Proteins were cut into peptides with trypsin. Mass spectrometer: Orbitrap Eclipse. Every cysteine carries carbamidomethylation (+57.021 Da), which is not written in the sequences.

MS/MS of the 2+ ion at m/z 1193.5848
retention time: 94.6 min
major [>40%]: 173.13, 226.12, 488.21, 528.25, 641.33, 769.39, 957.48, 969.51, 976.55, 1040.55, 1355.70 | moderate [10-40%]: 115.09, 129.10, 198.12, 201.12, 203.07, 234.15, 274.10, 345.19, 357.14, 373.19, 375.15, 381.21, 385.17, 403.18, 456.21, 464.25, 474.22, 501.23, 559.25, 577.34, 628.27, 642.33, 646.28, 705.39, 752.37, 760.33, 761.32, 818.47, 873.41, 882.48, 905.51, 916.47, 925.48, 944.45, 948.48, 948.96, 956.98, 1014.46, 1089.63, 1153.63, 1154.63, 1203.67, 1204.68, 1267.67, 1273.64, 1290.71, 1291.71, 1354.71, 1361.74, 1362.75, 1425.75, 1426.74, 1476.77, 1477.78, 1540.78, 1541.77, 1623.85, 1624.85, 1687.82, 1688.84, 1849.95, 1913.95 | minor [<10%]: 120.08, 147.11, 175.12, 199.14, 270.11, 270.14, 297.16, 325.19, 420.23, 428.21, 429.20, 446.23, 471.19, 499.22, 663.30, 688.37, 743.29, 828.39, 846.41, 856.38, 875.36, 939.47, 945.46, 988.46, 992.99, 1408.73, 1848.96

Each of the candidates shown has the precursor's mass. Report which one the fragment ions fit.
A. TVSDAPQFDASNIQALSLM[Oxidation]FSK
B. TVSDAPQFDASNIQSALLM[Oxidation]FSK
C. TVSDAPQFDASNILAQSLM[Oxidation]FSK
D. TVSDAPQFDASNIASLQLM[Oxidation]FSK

Option D, TVSDAPQFDASNIASLQLM[Oxidation]FSK. For the b and y ions, the match counts are 17 for A, 17 for B, 17 for C and 20 for D.

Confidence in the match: 99%
Labelled peaks:
mz,ion
147.11,y1 +K
234.15,y2 +S
381.21,y3 +F
528.25,y4 +M[Oxidation]
641.33,y5 +L
769.39,y6 +Q
882.48,y7 +L
969.51,y8 +S
1040.55,y9 +A
1153.63,y10 +I
1267.67,y11 +N
1354.71,y12 +S
1425.75,y13 +A
1540.78,y14 +D
1687.82,y15 +F
956.98,y17²⁺ +PQ
201.12,b2 +TV
403.18,b4 +SD
474.22,b5 +A
846.41,b8 +PQF
129.10,y1-H2O
464.25,y4-CH4SO
577.34,y5-CH4SO
705.39,y6-CH4SO
752.37,y6-NH3
818.47,y7-CH4SO
905.51,y8-CH4SO
976.55,y9-CH4SO
1089.63,y10-CH4SO
1203.67,y11-CH4SO
1290.71,y12-CH4SO
1361.74,y13-CH4SO
1408.73,y13-NH3
1476.77,y14-CH4SO
1848.96,y17-CH4SO
948.48,y17-NH3²⁺
270.14,b3-H2O
385.17,b4-H2O
456.21,b5-H2O
828.39,b8-H2O
1014.46,b10-H2O
173.13,a2
446.23,a5
274.10,internal SDA
297.16,internal APQ
373.19,internal PQF
488.21,internal PQFD
559.25,internal PQFDA
646.28,internal PQFDAS
120.08,immonium F
1154.63,y10 isotope
1204.68,y11-CH4SO isotope
1291.71,y12-CH4SO isotope
1355.70,y12 isotope
1362.75,y13-CH4SO isotope
1426.74,y13 isotope
1477.78,y14-CH4SO isotope
1541.77,y14 isotope